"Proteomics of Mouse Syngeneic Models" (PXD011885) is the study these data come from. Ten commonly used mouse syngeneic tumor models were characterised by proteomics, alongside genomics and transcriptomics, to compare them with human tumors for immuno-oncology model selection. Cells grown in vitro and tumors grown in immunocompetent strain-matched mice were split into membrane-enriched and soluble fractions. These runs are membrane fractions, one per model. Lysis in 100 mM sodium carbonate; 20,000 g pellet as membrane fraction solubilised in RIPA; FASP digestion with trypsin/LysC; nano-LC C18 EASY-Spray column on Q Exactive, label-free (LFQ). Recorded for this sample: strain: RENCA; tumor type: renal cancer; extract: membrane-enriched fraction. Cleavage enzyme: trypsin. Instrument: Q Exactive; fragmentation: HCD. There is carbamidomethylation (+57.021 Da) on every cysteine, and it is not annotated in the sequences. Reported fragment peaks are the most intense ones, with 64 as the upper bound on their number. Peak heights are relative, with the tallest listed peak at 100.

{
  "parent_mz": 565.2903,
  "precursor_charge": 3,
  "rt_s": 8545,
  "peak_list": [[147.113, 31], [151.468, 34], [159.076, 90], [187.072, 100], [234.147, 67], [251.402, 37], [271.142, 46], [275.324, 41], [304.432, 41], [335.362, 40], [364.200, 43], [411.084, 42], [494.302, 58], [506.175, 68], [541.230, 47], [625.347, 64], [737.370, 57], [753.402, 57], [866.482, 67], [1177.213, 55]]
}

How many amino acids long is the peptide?
15 residues long.

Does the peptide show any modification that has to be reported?
No.

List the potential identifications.
1. DAEELAAQLQMLFSK [99%]

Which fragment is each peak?
y1	147.11
a2	159.08
b2	187.07
y2	234.15
internal AAQ	271.14
y4	494.30
y5	625.35
y6	753.40
y7	866.48

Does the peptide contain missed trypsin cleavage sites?
No.